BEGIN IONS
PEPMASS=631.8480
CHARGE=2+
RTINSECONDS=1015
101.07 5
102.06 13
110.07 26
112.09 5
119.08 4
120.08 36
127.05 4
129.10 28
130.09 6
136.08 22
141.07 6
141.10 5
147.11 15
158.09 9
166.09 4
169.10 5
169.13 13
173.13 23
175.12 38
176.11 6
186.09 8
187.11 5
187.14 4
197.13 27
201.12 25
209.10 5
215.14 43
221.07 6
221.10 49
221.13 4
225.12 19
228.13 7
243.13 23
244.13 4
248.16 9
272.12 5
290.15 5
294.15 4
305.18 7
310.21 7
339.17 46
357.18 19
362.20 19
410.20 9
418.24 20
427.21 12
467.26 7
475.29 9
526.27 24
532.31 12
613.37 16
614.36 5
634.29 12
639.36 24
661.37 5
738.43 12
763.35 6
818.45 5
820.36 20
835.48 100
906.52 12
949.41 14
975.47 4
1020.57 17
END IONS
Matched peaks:
| m/z | ion |
|---|---|
| 175.12 | y1 |
| 290.15 | y2 |
| 427.21 | y3 |
| 526.27 | y4 |
| 639.36 | y5 |
| 738.43 | y6 |
| 835.48 | y7 |
| 418.24 | y7(2+) |
| 906.52 | y8 |
| 1020.57 | y9 |
| 243.13 | b2 |
| 357.18 | b3 |
| 158.09 | y1-NH3 |
| 818.45 | y7-NH3 |
| 225.12 | b2-H2O |
| 339.17 | b3-H2O |
| 410.20 | b4-H2O |
| 102.06 | a1 |
| 215.14 | a2 |
| 141.10 | AP-CO internal |
| 169.10 | AP internal |
| 169.13 | PV-CO internal |
| 186.09 | NA internal |
| 197.13 | PV internal |
| 228.13 | LN internal |
| 310.21 | PVI internal |
| 661.37 | PVIVHD internal |
| 110.07 | imm. H |
| 112.09 | imm. R-NH3 |
Suggested sequence: ELNAPVIVHDR 0.99
Modifications: none
Monoisotopic mass: 1261.6779 Da
Precursor mass error: +2.8 ppm
Explained intensity: 58%
Species: Toxoplasma gondii
Observed mass: 1261.681 Da
Order taken from the database: E1-L2

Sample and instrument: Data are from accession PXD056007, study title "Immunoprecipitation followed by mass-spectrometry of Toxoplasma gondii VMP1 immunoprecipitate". Species: Toxoplasma gondii RH. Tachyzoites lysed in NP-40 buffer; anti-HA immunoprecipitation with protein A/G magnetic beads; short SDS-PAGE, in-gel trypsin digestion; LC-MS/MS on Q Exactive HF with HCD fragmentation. Recorded for this sample: strain: RH TIR1; material: tachyzoites grown in human foreskin fibroblasts; genotype: VMP1 auxin-inducible degron, HA-tagged; treatment: no auxin (IAA); time: 48 h post-infection; extract: anti-HA immunoprecipitate. Protein cleavage by trypsin. Instrument: Q Exactive HF; fragmentation: HCD.